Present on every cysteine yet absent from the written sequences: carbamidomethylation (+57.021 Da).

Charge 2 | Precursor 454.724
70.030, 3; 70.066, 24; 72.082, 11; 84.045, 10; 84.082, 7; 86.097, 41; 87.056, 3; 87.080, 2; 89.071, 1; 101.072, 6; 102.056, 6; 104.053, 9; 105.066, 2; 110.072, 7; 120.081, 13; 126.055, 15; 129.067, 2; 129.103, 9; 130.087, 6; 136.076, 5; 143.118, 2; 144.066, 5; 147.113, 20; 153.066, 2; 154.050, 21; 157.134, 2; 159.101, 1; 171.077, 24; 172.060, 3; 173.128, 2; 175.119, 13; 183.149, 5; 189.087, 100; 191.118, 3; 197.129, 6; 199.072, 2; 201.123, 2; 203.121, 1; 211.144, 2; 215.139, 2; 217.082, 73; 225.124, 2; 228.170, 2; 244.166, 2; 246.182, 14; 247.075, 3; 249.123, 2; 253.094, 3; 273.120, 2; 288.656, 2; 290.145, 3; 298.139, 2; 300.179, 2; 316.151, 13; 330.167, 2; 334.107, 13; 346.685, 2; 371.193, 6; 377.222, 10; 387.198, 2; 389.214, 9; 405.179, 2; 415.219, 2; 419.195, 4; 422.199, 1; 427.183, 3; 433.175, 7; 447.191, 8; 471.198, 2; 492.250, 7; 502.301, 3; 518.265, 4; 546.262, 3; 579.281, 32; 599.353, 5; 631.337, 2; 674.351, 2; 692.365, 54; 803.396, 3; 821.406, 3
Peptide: SELSDMVK, high, 99%
PTMs: none | Calculated monoisotopic mass: 907.4321 Da | Explained intensity: 67% | Bonds covered: 7 of 7 | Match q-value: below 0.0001
Peak labels:
- imm. V, 72.082
- imm. E-H2O, 84.045
- imm. K-NH3, 84.082
- imm. L/I, 86.097
- imm. E, 102.056
- imm. M, 104.053
- y1-H2O, 129.103
- y1-NH3, 130.087
- y1, 147.113
- internal LS-CO, 173.128
- a2, 189.087
- b2-H2O, 199.072
- internal LS, 201.123
- b2, 217.082
- y2-H2O, 228.170
- y2, 246.182
- internal DM, 247.075
- y5 2+, 290.145
- internal LSD-H2O, 298.139
- internal LSD, 316.151
- b3, 330.167
- internal SDM, 334.107
- y6 2+, 346.685
- y3, 377.222
- internal SDMV, 433.175
- internal LSDM, 447.191
- y4, 492.250
- y5, 579.281
- y6-H2O, 674.351
- y6, 692.365
- y7-H2O, 803.396
- y7, 821.406

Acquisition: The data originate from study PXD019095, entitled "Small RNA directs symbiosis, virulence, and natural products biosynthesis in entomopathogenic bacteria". The material is from Photorhabdus laumondii. Cell pellets lysed in deoxycholate buffer, reduced with TCEP, alkylated with chloroacetamide, trypsin digested, desalted on C18 spin columns; nanoLC C18 30 min gradient on Q Exactive Plus, label-free quantification. The digestion used trypsin.